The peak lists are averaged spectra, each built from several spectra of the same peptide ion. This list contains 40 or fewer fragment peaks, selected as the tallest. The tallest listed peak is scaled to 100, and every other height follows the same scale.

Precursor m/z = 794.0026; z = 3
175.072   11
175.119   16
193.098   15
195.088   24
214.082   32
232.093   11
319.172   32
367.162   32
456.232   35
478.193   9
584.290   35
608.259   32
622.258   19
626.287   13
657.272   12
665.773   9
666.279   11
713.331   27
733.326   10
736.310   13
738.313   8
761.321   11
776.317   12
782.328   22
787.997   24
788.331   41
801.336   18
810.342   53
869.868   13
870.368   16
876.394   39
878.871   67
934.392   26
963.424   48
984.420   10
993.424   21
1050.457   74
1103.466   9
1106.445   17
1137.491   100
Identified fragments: y(1) 175.119, y(3) 319.172, y(4) 456.232, y(5) 584.290, y(6) 713.331, y(7) 876.394, y(8) 963.424, y(9) 1050.457, y(10) 1137.491, y(14) 2+ 738.313, y(16) 2+ 810.342, y(17) 2+ 878.871, y(19) 2+ 993.424, b(2) 175.072, b(3) 232.093, b(7) 761.321, b(12) 1106.445, b(13) 2+ 622.258, b(14) 2+ 665.773, y(17)-H2O 2+ 869.868, y(18)-NH3 2+ 934.392, y(19)-H2O 2+ 984.420, b(3)-H2O 214.082, b(5)-H2O 478.193, a(7) 733.326, prec-H2O 3+ 787.997, prec-NH3 3+ 788.331, internal HG 195.088, b(14) 2+ iso1 666.279, y(17)-H2O 2+ iso1 870.368
Candidate: SSGYTQHGSGSGHSSSYEQHGSR (confidence 0.99)
Mods: none | Formula: C95H138N34O39 | Calculated monoisotopic mass: 2378.9860 Da | Explained intensity: 83% | Bonds covered: 16 of 22 | Source protein: Hornerin (HRNR, Q86YZ3) | Residues the ladder does not order: T5-Q6, G8-S9, G10-G12, G21-S22

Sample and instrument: The analysed material came from Homo sapiens. The technique used to fragment the peptides was HCD.